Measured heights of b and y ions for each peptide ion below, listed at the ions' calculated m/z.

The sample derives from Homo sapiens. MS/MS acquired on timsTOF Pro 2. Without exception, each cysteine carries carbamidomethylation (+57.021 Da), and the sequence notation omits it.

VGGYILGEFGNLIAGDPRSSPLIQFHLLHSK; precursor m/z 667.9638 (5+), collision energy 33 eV
[
> 234.145|494 [y2]
> 377.182|999 [b4]
> 490.266|634 [b5]
> 561.825|528 [y9²⁺]
> 597.372|443 [y5]
> 603.350|483 [b6]
> 734.431|589 [y6]
> 789.414|550 [b8]
> 880.502|410 [y15²⁺]
> 881.499|797 [y7]
> 936.483|370 [b9]
> 966.526|471 [y17²⁺]
> 993.504|427 [b10]
> 1002.045|528 [y18²⁺]
> 1009.558|477 [y8]
> 1058.587|595 [y19²⁺]
> 1107.547|286 [b11]
> 1107.581|466 [b22²⁺]
> 1115.129|645 [y20²⁺]
> 1220.631|370 [b12]
]

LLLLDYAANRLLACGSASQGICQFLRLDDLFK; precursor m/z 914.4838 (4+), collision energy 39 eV
[
> 227.175|924 [b2]
> 340.259|609 [b3]
> 407.265|650 [y3]
> 453.344|417 [b4]
> 568.370|486 [b5]
> 572.330|513 [b10²⁺]
> 685.414|855 [b12²⁺]
> 720.932|643 [b13²⁺]
> 731.434|383 [b6]
> 750.403|253 [y6]
> 802.471|253 [b7]
> 812.929|335 [y13²⁺]
> 829.458|869 [b15²⁺]
> 872.974|431 [b16²⁺]
> 876.959|349 [y14²⁺]
> 920.475|684 [y15²⁺]
> 999.509|609 [y17²⁺]
> 1028.020|999 [y18²⁺]
> 1044.549|500 [b20²⁺]
> 1108.035|766 [y19²⁺]
> 1143.554|759 [y20²⁺]
> 1256.736|233 [b11]
> 1440.857|500 [b13]
]

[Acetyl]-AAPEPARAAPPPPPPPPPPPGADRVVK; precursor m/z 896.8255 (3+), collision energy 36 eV
[
> 403.711|771 [b8²⁺]
> 487.756|701 [b10²⁺]
> 518.301|526 [y10²⁺]
> 536.283|561 [b11²⁺]
> 584.809|532 [b12²⁺]
> 615.354|567 [y12²⁺]
> 633.336|444 [b13²⁺]
> 663.880|976 [y13²⁺]
> 681.862|444 [b14²⁺]
> 712.406|689 [y14²⁺]
> 760.933|999 [y15²⁺]
> 806.416|456 [b8]
> 809.459|473 [y16²⁺]
> 857.986|514 [y17²⁺]
> 877.453|678 [b9]
> 906.512|520 [y18²⁺]
> 974.505|280 [b10]
> 1055.600|654 [y21²⁺]
> 1071.558|654 [b11]
> 1168.611|315 [b12]
> 1229.700|467 [y12]
> 1265.664|187 [b13]
> 1326.753|461 [y13]
]